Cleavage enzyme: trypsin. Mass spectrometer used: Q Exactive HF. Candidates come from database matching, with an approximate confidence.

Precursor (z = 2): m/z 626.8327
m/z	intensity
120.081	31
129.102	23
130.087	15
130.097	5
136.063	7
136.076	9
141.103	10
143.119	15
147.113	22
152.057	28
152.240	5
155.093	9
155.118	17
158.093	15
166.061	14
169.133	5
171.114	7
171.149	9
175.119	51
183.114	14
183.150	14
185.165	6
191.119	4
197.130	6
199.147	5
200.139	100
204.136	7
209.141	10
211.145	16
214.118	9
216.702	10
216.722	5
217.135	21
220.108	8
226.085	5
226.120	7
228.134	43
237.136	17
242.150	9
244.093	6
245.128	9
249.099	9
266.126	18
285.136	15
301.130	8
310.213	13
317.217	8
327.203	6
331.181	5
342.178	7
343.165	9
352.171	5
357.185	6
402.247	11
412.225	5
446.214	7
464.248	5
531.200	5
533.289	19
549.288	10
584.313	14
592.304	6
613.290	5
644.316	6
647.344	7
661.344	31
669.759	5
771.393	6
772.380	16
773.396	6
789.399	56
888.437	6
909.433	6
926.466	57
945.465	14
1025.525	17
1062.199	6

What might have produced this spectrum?
NIVHQQMGGLR (confidence 99%)

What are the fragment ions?
143.119,internal GL-CO
158.093,y1-NH3
171.114,internal GL
175.119,y1
200.139,a2
209.141,internal VH-CO
228.134,b2
237.136,internal VH
266.126,internal HQ
327.203,b3
331.181,y6++
402.247,y4
446.214,b8-NH3++
533.289,y5
644.316,y6-NH3
661.344,y6
772.380,y7-NH3
789.399,y7
909.433,y8-NH3
926.466,y8
1025.525,y9

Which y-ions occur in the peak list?
y1, y4, y5, y6, y7, y8 and y9.

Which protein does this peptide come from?
Inosine-5'-monophosphate dehydrogenase (guaB, B4EY60, Proteus mirabilis), residues 429 to 439.

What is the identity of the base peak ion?
The ion observed at m/z 200.139 is a2. It represents the first 2 residues (NI), charge 1+, minus CO.

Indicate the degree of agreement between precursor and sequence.
Error +0.2 ppm vs. calculated m/z 626.8326.